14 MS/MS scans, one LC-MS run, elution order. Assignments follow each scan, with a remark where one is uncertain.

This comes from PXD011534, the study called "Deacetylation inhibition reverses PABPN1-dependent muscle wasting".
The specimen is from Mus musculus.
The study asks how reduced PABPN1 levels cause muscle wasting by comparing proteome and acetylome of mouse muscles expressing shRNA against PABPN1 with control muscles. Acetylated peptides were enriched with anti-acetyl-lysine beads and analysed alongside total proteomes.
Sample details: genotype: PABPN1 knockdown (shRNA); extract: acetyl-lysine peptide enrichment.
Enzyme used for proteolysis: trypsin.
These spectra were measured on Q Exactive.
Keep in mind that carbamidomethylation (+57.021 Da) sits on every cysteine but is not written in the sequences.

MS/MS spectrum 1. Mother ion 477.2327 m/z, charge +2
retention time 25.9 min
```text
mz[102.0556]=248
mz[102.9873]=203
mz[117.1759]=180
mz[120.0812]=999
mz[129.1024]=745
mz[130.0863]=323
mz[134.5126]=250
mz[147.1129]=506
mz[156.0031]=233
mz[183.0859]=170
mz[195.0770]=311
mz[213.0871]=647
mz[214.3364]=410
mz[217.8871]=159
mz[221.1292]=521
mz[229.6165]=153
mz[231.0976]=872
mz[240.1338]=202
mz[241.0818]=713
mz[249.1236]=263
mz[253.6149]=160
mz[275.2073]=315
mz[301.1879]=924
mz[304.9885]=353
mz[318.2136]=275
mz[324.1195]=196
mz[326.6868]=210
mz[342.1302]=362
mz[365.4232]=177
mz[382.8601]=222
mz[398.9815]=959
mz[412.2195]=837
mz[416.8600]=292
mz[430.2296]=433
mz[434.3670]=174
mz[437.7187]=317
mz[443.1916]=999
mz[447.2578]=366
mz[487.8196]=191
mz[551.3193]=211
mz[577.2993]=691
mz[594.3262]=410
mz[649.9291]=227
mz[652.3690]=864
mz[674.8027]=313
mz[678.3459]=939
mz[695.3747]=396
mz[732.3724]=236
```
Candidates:
#1 EETFEK[+43.0058]K 90%
Error: +0.7 ppm
Source protein: Myomesin-1 (Myom1, Q62234)
Protein positions: 214-220
Order taken from the database: none
Fragment assignments: a1+ at 102.0556 | imm F at 120.0812 | y1-H2O+ at 129.1024 | y1-NH3+ at 130.0863 | y1+ at 147.1129 | internal-TF-CO at 221.1292 | a2+ at 231.0976 | b2-H2O+ at 241.0818 | internal-TF at 249.1236 | y2-NH3+ at 301.1879 | y2+ at 318.2136 | b3-H2O+ at 342.1302 | y3-NH3+ at 430.2296 | y3+ at 447.2578 | y4-NH3+ at 577.2993 | y4+ at 594.3262 | y5-NH3+ at 678.3459 | y5+ at 695.3747

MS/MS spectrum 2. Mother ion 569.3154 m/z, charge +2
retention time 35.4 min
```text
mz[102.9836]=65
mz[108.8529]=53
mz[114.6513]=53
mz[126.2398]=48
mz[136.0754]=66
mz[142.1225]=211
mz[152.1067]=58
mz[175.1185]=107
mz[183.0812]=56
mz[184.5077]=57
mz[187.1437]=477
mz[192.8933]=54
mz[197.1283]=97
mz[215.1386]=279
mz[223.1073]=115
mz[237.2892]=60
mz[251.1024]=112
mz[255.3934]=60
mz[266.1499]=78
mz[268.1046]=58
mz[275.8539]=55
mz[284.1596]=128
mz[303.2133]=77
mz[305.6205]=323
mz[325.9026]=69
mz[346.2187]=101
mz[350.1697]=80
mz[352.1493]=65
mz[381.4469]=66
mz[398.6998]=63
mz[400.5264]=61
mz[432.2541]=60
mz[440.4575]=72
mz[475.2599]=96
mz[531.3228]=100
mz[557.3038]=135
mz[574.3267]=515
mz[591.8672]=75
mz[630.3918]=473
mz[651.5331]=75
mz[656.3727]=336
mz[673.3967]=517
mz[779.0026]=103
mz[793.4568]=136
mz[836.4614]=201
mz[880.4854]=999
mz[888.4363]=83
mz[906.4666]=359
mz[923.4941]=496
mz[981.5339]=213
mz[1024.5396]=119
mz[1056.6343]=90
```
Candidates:
#1 ITSYVVEK[+43.0058]R 90%
Error: -2.4 ppm
Source protein: Titin (Ttn, A2ASS6)
Protein positions: 23177-23185
Order taken from the database: none
Fragment assignments: imm Y at 136.0754 | y1+ at 175.1185 | a2+ at 187.1437 | b2-H2O+ at 197.1283 | b2+ at 215.1386 | internal-SY-CO at 223.1073 | internal-SY at 251.1024 | b3-H2O+ at 284.1596 | y2+ at 346.2187 | internal-SYV at 350.1697 | internal-TSY at 352.1493 | y3+ at 475.2599 | y4-NH3+ at 557.3038 | y4+ at 574.3267 | y5-NH3+ at 656.3727 | y5+ at 673.3967 | y6+ at 836.4614 | y7-NH3+ at 906.4666 | y7+ at 923.4941 | y8+ at 1024.5396

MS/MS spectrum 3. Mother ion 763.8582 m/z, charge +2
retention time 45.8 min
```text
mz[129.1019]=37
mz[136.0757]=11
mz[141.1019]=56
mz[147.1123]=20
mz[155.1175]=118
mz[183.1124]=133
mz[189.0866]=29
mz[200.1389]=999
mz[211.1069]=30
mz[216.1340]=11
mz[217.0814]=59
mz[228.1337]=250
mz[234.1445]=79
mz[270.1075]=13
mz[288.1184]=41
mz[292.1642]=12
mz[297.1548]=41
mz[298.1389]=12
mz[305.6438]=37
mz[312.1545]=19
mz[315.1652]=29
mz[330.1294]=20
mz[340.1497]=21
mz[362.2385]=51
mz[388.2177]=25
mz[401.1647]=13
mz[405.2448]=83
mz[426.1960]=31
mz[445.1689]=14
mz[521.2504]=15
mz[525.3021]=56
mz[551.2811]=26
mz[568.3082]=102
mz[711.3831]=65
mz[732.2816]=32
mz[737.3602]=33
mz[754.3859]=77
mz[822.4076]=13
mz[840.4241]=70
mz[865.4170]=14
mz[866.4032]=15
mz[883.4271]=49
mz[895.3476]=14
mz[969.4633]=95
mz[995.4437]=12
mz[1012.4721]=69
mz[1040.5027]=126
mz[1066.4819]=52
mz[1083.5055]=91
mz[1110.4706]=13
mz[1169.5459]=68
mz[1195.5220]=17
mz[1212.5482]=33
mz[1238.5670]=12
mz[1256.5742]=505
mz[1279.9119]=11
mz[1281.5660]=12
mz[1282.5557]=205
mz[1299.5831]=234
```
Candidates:
#1 NISEAEEWYK[+43.0058]SK 90%
Error: -2.0 ppm
Source protein: Desmin (Des, P31001)
Protein positions: 287-298
Order taken from the database: N1-I2
Fragment assignments: y1-H2O+ at 129.1019 | imm Y at 136.0757 | y1+ at 147.1123 | internal-SE-CO at 189.0866 | a2+ at 200.1389 | b2-NH3+ at 211.1069 | y2-H2O+ at 216.1340 | internal-SE at 217.0814 | b2+ at 228.1337 | y2+ at 234.1445 | internal-SEA-H2O at 270.1075 | internal-SEA at 288.1184 | b3-H2O+ at 297.1548 | b3-NH3+ at 298.1389 | b3+ at 315.1652 | internal-EAE at 330.1294 | y3-NH3+ at 388.2177 | y3+ at 405.2448 | b4-H2O+ at 426.1960 | internal-EEW at 445.1689 | internal-WYK[+43.0058] at 521.2504 | y4-NH3+ at 551.2811 | y4+ at 568.3082 | y5-NH3+ at 737.3602 | y5+ at 754.3859 | y6-H2O+ at 865.4170 | y6-NH3+ at 866.4032 | y6+ at 883.4271 | y7-NH3+ at 995.4437 | y7+ at 1012.4721 | y8-NH3+ at 1066.4819 | y8+ at 1083.5055 | y9-NH3+ at 1195.5220 | y9+ at 1212.5482 | y10-H2O+ at 1281.5660 | y10-NH3+ at 1282.5557 | y10+ at 1299.5831

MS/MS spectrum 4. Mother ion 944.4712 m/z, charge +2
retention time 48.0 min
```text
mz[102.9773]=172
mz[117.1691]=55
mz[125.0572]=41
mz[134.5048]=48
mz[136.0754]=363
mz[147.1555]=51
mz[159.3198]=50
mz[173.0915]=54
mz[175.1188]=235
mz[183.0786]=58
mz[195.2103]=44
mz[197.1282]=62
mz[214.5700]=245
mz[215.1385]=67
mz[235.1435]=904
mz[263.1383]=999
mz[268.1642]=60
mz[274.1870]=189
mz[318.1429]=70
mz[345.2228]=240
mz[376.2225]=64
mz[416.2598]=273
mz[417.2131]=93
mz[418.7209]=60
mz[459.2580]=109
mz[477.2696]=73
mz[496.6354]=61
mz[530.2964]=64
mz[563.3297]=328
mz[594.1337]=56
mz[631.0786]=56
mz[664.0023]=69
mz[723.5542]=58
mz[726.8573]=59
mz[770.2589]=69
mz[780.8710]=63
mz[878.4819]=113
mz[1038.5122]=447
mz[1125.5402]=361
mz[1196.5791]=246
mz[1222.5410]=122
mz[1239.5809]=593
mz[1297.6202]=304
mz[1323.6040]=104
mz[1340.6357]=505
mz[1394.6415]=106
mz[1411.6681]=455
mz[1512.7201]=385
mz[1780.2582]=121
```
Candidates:
#1 YVITATNSCGSK[+43.0058]FAAVR 90%
Error: -1.6 ppm
Source protein: Titin (Ttn, A2ASS6)
Protein positions: 16963-16979
Order taken from the database: Y1-V2, G10-K12
Fragment assignments: imm Y at 136.0754 | internal-TA at 173.0915 | y1+ at 175.1188 | internal-IT-H2O at 197.1282 | internal-IT at 215.1385 | a2+ at 235.1435 | b2+ at 263.1383 | y2+ at 274.1870 | y3+ at 345.2228 | b3+ at 376.2225 | y4+ at 416.2598 | b4-H2O+ at 459.2580 | b4+ at 477.2696 | b5-H2O+ at 530.2964 | y5+ at 563.3297 | y8+ at 878.4819 | y9+ at 1038.5122 | y10+ at 1125.5402 | y11+ at 1239.5809 | y12-NH3+ at 1323.6040 | y12+ at 1340.6357 | y13-NH3+ at 1394.6415 | y13+ at 1411.6681 | y14+ at 1512.7201

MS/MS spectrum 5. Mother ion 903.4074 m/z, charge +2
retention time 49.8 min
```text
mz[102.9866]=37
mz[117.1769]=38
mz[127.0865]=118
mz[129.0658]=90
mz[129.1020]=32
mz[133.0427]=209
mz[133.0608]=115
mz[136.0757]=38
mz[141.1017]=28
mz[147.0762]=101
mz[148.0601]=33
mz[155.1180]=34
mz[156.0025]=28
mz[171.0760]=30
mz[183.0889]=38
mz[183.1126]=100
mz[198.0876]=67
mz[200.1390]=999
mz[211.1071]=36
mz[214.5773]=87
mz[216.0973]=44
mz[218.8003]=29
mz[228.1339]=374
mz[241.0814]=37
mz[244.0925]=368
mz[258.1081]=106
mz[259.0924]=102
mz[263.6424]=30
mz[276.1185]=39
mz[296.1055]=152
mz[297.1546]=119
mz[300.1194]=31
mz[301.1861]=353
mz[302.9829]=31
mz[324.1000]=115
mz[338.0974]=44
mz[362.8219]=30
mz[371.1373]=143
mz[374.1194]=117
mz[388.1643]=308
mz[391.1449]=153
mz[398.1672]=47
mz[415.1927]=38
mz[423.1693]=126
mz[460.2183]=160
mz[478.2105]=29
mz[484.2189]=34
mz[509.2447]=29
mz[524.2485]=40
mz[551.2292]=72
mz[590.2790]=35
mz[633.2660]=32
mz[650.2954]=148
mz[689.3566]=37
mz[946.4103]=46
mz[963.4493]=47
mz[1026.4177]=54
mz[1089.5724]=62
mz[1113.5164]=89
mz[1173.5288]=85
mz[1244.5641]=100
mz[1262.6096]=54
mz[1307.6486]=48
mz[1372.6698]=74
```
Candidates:
#1 NICYVITHGDAK[+42.0106]DQE picked at isotope +1 99%
Order taken from the database: N1-I2, I6-D10
Fragment assignments: imm C(cam) at 133.0427 | imm Y at 136.0757 | y1+ at 148.0601 | a2+ at 200.1390 | b2-NH3+ at 211.1071 | internal-DQ-CO at 216.0973 | b2+ at 228.1339 | internal-DQ at 244.0925 | y2-H2O+ at 258.1081 | y2-NH3+ at 259.0924 | y2+ at 276.1185 | internal-CY-CO at 296.1055 | internal-CY at 324.1000 | b3-NH3+ at 371.1373 | y3-NH3+ at 374.1194 | b3+ at 388.1643 | y3+ at 391.1449 | internal-CYV at 423.1693 | b4+ at 551.2292 | b5-NH3+ at 633.2660 | b5+ at 650.2954 | b10+ at 1173.5288 | b11+ at 1244.5641

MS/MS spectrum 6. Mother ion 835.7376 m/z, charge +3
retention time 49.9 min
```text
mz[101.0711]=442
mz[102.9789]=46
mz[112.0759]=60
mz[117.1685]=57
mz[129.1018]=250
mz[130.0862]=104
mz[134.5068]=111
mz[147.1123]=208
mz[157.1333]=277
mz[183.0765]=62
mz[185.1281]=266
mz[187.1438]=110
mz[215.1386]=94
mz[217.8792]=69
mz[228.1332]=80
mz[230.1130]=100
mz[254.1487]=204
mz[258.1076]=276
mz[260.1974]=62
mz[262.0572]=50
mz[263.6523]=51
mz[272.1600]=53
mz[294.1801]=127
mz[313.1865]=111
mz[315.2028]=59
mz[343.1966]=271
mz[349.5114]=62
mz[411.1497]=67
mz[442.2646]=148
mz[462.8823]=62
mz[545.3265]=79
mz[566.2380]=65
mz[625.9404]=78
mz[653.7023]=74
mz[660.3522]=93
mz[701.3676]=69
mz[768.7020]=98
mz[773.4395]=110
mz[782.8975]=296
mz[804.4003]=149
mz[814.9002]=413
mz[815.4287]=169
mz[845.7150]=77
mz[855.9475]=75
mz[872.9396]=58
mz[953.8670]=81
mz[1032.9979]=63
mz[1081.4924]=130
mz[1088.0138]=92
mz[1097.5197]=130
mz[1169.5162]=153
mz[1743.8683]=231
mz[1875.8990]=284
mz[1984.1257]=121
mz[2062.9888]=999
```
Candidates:
#1 LAQESTMDVENDK[+43.0058]QQLDEKLK 15%
#2 LAQESTMDVENDKQQLDEK[+43.0058]LK 15%
The fragments leave the site open.
Fragment assignments for the leading candidate: imm Q at 101.0711 | y1-H2O+ at 129.1018 | y1-NH3+ at 130.0862 | y1+ at 147.1123 | a2+ at 157.1333 | b2+ at 185.1281 | y2+ at 260.1974 | b3+ at 313.1865 | y11++ at 701.3676 | y13++ at 815.4287 | y14++ at 872.9396 | y18-H2O++ at 1088.0138 | y15+ at 1875.8990

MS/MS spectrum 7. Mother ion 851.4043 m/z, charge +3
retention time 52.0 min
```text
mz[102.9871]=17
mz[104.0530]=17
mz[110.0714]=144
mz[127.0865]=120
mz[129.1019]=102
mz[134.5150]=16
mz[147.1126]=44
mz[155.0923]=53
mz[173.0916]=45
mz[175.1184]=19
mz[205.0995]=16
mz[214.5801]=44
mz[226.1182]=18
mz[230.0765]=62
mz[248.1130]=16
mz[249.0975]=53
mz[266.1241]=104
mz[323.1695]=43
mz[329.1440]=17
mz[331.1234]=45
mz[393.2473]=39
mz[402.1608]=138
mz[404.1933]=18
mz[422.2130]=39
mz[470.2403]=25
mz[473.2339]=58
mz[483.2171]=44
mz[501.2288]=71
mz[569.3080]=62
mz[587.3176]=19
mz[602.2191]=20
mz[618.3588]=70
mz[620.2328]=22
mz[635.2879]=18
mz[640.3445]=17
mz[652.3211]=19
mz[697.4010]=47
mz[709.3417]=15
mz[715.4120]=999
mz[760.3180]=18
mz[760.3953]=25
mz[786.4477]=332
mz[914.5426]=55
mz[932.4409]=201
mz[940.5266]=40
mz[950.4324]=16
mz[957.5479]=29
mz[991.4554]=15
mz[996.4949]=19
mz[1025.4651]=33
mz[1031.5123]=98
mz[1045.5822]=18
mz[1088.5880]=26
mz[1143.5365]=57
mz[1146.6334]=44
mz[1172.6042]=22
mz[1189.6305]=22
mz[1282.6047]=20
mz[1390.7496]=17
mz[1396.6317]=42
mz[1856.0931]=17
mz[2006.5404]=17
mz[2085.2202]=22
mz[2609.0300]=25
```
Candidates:
#1 ATNDVGSDTCVGSVTMK[+43.0058]APPQFVK 90%
Error: -5.3 ppm
Source protein: Titin (Ttn, A2ASS6)
Protein positions: 8361-8384
Order taken from the database: A1-T2, N3-D4, G6-V14, P20-Q21, F22-V23
Fragment assignments: imm M at 104.0530 | y1-H2O+ at 129.1019 | y1+ at 147.1126 | b2+ at 173.0916 | internal-PQ at 226.1182 | internal-ND at 230.0765 | internal-PPQ at 323.1695 | internal-NDV at 329.1440 | internal-TND at 331.1234 | y3+ at 393.2473 | b4+ at 402.1608 | internal-TMK[+43.0058] at 404.1933 | internal-PPQF at 470.2403 | a5+ at 473.2339 | b5-H2O+ at 483.2171 | b5+ at 501.2288 | internal-PPQFV at 569.3080 | y5+ at 618.3588 | y6+ at 715.4120 | y7+ at 786.4477 | y8-NH3+ at 940.5266 | y8+ at 957.5479 | y9+ at 1088.5880 | y10-NH3+ at 1172.6042 | y10+ at 1189.6305

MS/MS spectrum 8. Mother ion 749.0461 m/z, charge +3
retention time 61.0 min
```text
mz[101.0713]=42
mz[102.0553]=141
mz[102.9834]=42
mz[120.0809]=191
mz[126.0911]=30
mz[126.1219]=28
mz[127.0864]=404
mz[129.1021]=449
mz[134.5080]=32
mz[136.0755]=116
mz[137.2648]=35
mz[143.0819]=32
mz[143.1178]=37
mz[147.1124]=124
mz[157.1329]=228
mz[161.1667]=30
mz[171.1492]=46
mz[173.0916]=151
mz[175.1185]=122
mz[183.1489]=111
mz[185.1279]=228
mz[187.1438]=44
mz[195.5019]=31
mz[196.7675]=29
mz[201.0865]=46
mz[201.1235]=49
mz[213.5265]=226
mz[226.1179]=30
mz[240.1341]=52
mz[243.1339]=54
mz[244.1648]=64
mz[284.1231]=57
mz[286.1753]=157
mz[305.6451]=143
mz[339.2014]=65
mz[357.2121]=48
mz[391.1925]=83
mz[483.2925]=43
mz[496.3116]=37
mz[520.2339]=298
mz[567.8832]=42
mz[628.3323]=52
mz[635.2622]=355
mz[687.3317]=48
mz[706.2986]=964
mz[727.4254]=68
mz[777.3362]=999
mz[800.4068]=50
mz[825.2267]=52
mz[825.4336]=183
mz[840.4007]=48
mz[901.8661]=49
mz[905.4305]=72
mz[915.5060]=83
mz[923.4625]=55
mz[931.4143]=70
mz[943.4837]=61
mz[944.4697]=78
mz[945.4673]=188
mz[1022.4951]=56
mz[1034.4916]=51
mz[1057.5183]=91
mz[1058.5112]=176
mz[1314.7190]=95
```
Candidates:
#1 LATALQK[+42.0106]LEEAEKAADESER picked at isotope +1 85%
#2 LATALQKLEEAEK[+42.0106]AADESER picked at isotope +1 10%
The fragments leave the site open.
Order taken from the database: L1-A2, L5-E12, S18-E19
Fragment assignments for the leading candidate: imm Q at 101.0713 | imm E at 102.0553 | imm K(ac)-NH3 at 126.0911 | internal-AA at 143.0819 | imm K(ac) at 143.1178 | a2+ at 157.1329 | internal-AT at 173.0916 | y1+ at 175.1185 | b2+ at 185.1279 | internal-EA at 201.0865 | internal-LE at 243.1339 | b3+ at 286.1753 | b4-H2O+ at 339.2014 | b4+ at 357.2121 | y3+ at 391.1925 | internal-ALQK[+42.0106] at 483.2925 | y4+ at 520.2339 | y5+ at 635.2622 | y6+ at 706.2986 | y7+ at 777.3362 | y8+ at 905.4305 | y16++ at 944.4697 | y19-NH3++ at 1057.5183

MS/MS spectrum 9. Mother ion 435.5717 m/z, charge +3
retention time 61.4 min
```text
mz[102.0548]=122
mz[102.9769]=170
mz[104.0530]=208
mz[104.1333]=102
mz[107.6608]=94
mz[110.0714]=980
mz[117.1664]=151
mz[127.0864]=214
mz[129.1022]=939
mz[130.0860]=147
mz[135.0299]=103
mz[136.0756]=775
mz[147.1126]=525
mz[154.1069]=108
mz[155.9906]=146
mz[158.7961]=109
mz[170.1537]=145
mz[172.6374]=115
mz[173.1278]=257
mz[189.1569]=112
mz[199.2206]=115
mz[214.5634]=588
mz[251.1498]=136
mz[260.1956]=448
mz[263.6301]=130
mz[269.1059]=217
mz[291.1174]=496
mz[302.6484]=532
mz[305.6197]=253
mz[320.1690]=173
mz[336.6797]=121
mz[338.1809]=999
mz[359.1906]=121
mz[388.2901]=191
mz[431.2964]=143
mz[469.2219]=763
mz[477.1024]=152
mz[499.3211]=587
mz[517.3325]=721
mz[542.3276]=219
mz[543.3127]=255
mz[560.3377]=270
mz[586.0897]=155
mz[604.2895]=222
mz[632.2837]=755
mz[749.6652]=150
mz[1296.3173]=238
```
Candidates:
#1 SLHMYLEK[+42.0106]LK picked at isotope +1 99%
Source protein: Enoyl-CoA delta isomerase 1, mitochondrial (Eci1, P42125)
Protein positions: 276-285
Order taken from the database: S1-H3, L6-K8
Fragment assignments: imm E at 102.0548 | imm M at 104.0530 | imm H at 110.0714 | y1-H2O+ at 129.1022 | y1-NH3+ at 130.0860 | imm Y at 136.0756 | y1+ at 147.1126 | a2+ at 173.1278 | internal-LH at 251.1498 | y2+ at 260.1956 | internal-HM at 269.1059 | b3-H2O+ at 320.1690 | b3+ at 338.1809 | b4+ at 469.2219 | a5+ at 604.2895 | b5+ at 632.2837

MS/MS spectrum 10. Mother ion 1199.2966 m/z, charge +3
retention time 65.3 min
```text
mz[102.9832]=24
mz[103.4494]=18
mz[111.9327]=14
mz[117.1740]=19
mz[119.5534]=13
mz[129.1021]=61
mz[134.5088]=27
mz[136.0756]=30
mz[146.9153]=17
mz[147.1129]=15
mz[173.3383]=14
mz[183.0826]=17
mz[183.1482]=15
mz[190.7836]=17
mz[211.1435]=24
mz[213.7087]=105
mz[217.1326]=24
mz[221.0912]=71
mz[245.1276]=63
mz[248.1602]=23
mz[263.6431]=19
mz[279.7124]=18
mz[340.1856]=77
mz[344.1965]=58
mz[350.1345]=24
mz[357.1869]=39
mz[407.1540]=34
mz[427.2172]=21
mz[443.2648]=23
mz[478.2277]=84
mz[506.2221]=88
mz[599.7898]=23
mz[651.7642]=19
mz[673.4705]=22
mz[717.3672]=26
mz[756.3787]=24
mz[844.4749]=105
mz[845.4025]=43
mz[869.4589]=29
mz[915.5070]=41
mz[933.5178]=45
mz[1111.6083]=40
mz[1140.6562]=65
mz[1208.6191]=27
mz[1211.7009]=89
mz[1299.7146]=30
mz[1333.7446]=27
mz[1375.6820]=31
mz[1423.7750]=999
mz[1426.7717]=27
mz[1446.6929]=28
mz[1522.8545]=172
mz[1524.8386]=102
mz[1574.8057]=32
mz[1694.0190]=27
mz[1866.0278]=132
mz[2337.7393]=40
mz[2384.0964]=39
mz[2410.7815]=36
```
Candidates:
#1 YGVGEPLESESLIAK[+42.0106]N[+0.9840]PFVVPDAPKAPEVTAVTK 85%
#2 YGVGEPLESESLIAK[+42.0106]NPFVVPDAPKAPEVTAVTK picked at isotope +1 5%
Either deamidation, or the instrument picked a heavier isotope.
Error: -0.8 ppm
Source protein: Titin (Ttn, A2ASS6)
Protein positions: 24506-24539
Order taken from the database: Y1-G2, V3-E5, P6-E8, S9-I13, A14-N16, P17-V19, P21-D22, P24-K25, P27-V32
Fragment assignments for the leading candidate: y1-H2O+ at 129.1021 | imm Y at 136.0756 | y1+ at 147.1129 | internal-PL-CO at 183.1482 | internal-PL at 211.1435 | internal-PF-CO at 217.1326 | b2+ at 221.0912 | internal-PF at 245.1276 | y2+ at 248.1602 | internal-EPL at 340.1856 | internal-PFV at 344.1965 | internal-PLES at 427.2172 | internal-PFVV at 443.2648 | a5+ at 478.2277 | b5+ at 506.2221 | y8+ at 844.4749 | b8+ at 845.4025 | y9+ at 915.5070 | y18++ at 933.5178 | y21++ at 1111.6083 | y11+ at 1140.6562 | y12+ at 1211.7009 | y14+ at 1423.7750 | y15+ at 1522.8545 | y18+ at 1866.0278

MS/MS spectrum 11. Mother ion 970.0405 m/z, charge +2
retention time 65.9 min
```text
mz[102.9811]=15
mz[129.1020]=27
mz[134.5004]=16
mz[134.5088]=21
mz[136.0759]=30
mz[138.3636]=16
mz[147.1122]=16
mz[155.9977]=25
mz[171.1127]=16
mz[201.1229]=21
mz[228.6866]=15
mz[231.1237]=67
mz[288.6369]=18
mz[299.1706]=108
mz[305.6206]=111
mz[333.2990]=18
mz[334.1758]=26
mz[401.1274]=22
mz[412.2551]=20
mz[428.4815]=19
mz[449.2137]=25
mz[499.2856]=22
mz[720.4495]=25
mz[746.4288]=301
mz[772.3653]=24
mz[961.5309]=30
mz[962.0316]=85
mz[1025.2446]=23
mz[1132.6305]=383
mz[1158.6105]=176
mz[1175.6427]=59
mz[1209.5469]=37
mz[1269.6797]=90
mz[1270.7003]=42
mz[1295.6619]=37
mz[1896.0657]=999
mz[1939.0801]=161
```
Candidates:
#1 LANLSK[+42.0106]HPKFEEILTR picked at isotope +1 80%
Fragment assignments: b3+ at 299.1706 | b4+ at 412.2551 | b5+ at 499.2856 | y9+ at 1132.6305 | y10+ at 1269.6797

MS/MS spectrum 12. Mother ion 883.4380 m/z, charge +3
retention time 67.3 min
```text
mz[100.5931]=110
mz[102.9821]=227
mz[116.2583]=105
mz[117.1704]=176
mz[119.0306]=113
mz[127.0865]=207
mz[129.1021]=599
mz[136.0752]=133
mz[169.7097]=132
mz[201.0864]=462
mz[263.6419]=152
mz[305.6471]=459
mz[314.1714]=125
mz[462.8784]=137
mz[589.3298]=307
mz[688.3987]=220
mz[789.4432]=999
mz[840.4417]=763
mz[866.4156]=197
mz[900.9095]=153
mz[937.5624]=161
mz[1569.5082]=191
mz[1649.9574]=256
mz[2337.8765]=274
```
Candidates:
#1 AELAESKCSELEEELKNVTNNLK 40%
#2 AELSEGKCAELEEELK[+42.0106]TVTNNLK picked at isotope +1 10%
#3 AELSEGK[+42.0106]CAELEEELKTVTNNLK picked at isotope +1 10%
Fragment assignments for the leading candidate: y1-H2O+ at 129.1021 | b2+ at 201.0864 | b3+ at 314.1714 | y5+ at 589.3298 | y6+ at 688.3987

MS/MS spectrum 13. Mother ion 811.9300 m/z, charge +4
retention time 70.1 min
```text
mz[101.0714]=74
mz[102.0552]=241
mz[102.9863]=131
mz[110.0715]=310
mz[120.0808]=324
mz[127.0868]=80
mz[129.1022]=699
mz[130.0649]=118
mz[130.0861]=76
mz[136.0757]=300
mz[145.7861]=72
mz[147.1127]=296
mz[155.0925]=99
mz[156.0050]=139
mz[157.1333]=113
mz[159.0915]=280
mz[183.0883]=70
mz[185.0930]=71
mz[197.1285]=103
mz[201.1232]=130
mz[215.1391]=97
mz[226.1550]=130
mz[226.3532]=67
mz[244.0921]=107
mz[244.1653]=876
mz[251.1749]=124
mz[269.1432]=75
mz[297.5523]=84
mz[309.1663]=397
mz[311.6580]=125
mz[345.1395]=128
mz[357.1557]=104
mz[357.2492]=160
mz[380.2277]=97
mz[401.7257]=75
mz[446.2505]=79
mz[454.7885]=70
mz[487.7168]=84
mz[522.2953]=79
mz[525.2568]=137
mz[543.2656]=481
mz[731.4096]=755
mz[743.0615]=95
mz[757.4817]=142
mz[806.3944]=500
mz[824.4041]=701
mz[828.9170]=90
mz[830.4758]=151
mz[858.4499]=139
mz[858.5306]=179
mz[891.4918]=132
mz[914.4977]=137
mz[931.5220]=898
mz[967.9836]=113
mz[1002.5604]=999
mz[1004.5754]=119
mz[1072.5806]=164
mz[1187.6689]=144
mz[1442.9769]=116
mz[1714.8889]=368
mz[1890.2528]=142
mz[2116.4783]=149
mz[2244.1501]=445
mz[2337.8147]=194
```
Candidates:
#1 HK[+43.0058]FSPPSPPGKPVVTDITENAATVSWTLPK 30%
#2 [+43.0058]-HKFSPPSPPGKPVVTDITENAATVSWTLPK 5%
The fragments leave the site open.
Fragment assignments for the leading candidate: imm E at 102.0552 | imm H at 110.0715 | imm F at 120.0808 | y1-H2O+ at 129.1022 | y1-NH3+ at 130.0861 | y1+ at 147.1127 | imm W at 159.0915 | internal-SP at 185.0930 | internal-PV at 197.1285 | internal-VT at 201.1232 | internal-IT at 215.1391 | y2-H2O+ at 226.1550 | internal-EN at 244.0921 | y2+ at 244.1653 | b2+ at 309.1663 | b5-H2O++ at 311.6580 | internal-TEN at 345.1395 | y3+ at 357.2492 | internal-PPGK at 380.2277 | b4-H2O+ at 525.2568 | b4+ at 543.2656 | y6+ at 731.4096 | b7-H2O+ at 806.3944 | b7+ at 824.4041 | y7+ at 830.4758 | b17++ at 914.4977 | y8+ at 931.5220 | y9+ at 1002.5604 | b16+ at 1714.8889

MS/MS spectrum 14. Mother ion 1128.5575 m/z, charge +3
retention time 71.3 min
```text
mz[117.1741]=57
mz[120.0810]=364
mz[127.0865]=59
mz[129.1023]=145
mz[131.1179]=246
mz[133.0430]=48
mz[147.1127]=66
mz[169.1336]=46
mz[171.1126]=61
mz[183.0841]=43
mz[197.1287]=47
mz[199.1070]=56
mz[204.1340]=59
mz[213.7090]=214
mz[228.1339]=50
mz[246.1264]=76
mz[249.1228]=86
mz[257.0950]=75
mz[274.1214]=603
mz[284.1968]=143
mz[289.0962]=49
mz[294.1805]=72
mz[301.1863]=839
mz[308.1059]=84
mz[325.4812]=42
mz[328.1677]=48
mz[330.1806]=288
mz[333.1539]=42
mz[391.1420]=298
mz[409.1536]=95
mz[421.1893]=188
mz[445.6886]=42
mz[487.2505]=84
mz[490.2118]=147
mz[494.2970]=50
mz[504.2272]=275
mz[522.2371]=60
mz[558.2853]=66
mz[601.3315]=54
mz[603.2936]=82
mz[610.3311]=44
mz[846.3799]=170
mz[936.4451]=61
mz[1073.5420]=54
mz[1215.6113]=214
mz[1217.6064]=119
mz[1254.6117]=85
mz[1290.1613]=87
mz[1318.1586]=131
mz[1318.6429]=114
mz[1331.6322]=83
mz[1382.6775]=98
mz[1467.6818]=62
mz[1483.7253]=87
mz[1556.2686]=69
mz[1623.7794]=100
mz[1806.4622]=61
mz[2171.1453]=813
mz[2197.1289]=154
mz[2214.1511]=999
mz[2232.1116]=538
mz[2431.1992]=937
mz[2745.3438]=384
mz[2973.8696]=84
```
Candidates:
#1 LCFTVQGFPTPVVQWYKDGSLICQAGEPGK picked at isotope +1 90%
Source protein: Myomesin 2 (Myom2, Q14BI5)
Protein positions: 173-202
Order taken from the database: L1-C2, V5-F8, P9-T10, P11-K17, D18-I22, C23-Q24, G26-E27
Fragment assignments: imm F at 120.0810 | y1-H2O+ at 129.1023 | imm C(cam) at 133.0430 | y1+ at 147.1127 | y2+ at 204.1340 | a2+ at 246.1264 | b2+ at 274.1214 | y3+ at 301.1863 | internal-QGF at 333.1539 | internal-CFT-H2O at 391.1420 | internal-CFT at 409.1536 | b3+ at 421.1893 | y5+ at 487.2505 | internal-PTPVV at 494.2970 | b4-H2O+ at 504.2272 | b4+ at 522.2371 | y6+ at 558.2853 | b5-H2O+ at 603.2936 | internal-PVVQW at 610.3311 | y8+ at 846.3799 | y22++ at 1215.6113 | y13+ at 1331.6322 | y20+ at 2232.1116 | y25-NH3+ at 2745.3438